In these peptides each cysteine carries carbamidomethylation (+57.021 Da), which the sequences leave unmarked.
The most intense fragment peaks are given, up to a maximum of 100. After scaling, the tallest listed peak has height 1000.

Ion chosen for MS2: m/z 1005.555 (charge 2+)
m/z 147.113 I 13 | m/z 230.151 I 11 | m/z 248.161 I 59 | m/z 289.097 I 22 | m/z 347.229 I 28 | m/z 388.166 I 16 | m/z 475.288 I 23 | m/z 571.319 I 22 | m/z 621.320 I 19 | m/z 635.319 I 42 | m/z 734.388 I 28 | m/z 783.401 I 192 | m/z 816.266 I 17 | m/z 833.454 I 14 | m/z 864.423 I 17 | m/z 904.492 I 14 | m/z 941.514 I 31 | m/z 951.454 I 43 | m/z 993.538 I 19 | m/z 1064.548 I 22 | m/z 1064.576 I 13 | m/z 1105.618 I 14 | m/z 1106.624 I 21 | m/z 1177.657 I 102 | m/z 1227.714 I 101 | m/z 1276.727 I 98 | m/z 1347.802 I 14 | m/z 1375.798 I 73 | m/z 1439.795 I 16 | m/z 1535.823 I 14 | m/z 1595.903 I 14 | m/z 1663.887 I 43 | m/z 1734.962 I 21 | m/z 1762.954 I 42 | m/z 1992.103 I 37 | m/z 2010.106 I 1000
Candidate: LTAERPDPILAVVCGAVTK
Est. probability: 99%
Modifications: only the fixed ones
Bond coverage: 12 of 18
Protein: Biotin carboxylase (SMACR_09567, A0A8S8ZG96)
Order taken from the database: L1-E4, P6-D7, P8-I9, G15-A16
Peak annotations:
m/z 147.113: y1
m/z 230.151: y2-H2O
m/z 248.161: y2
m/z 289.097: int CGA
m/z 347.229: y3
m/z 388.166: int VCGA
m/z 475.288: y5
m/z 571.319: b5
m/z 635.319: y6
m/z 734.388: y7
m/z 783.401: b7
m/z 833.454: y8
m/z 904.492: y9
m/z 993.538: b9
m/z 1106.624: b10
m/z 1177.657: b11
m/z 1227.714: y12
m/z 1276.727: b12
m/z 1347.802: a13
m/z 1375.798: b13
m/z 1439.795: y14
m/z 1535.823: b14
m/z 1595.903: y15
m/z 1663.887: b16
m/z 1734.962: a17
m/z 1762.954: b17
m/z 2010.106: precursor

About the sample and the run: Sample organism: Sordaria macrospora. Experimental condition: material: mycelium; medium: Sordaria Westergaard's medium with 50 nM biotin and 40 mg/L arginine; time: 4 days growth; treatment: biotin boost 10 µM, 30 min; extract: biotin affinity purification (Strep-Tactin). The peptides come from proteins digested with trypsin. The experiment used Q Exactive HF as its mass spectrometer. The software merged each recognised isotope cluster into one peak at charge 1.